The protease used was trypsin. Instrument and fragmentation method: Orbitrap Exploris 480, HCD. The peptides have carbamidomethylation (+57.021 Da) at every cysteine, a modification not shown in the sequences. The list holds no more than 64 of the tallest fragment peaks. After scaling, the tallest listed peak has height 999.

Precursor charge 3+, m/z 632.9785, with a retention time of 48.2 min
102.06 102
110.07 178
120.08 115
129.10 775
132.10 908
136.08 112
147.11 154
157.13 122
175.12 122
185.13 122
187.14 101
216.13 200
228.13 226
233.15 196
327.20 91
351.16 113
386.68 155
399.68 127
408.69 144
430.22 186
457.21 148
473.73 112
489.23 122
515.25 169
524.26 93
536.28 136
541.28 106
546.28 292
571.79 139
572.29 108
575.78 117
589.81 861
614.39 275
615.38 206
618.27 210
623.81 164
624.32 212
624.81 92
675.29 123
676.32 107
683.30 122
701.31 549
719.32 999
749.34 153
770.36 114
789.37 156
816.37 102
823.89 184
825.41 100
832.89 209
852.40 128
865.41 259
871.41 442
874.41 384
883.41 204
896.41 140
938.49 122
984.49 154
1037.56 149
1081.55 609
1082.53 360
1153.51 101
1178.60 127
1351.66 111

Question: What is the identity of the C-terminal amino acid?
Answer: Leucine or isoleucine [L/I].

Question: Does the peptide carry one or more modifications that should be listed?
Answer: No modification to report.

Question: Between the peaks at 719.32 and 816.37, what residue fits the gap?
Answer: The match is proline (P): gap 97.05, residue mass 97.05.

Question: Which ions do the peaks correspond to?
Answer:
  132.10 y1+ +I
  233.15 y2+ +T
  546.28 y5+ +PES
  871.41 y8+ +TSH
  984.49 y9+ +I
  1081.55 y10+ +P
  541.28 y10++
  1178.60 y11+ +P
  589.81 y11++
  216.13 b2+ +SK
  489.23 b5+ +GSE
  618.27 b6+ +E
  719.32 b7+ +T
  816.37 b8+ +P
  408.69 b8++
  457.21 b9++ +P
  1351.66 b13+
  789.37 b15++ +PE
  832.89 b16++ +S
  883.41 b17++ +T
  701.31 b7-H2O+
  351.16 b7-H2O++
  399.68 b8-H2O++
  823.89 b16-H2O++
  874.41 b17-H2O++
  536.28 internal PITSH
  102.06 E immonium
  110.07 H immonium

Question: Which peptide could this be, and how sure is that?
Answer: SKGSEETPPITSHPESTI
Match confidence: almost certain, 99%
Alternative assignments: n/a

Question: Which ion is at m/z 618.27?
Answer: What appears at m/z 618.27 is b6+, namely the first 6 residues (SKGSEE), charge 1+.

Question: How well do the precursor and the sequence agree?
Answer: Expected m/z 632.9777; deviation +1.3 ppm.

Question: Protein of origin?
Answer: Dehydrogenase (DWZ32_14335, A0A415N565, Bacteroides intestinalis), residues 42 to 59.

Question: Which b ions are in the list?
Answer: b2, b5, b6, b7, b8, b9, b13, b15, b16 and b17.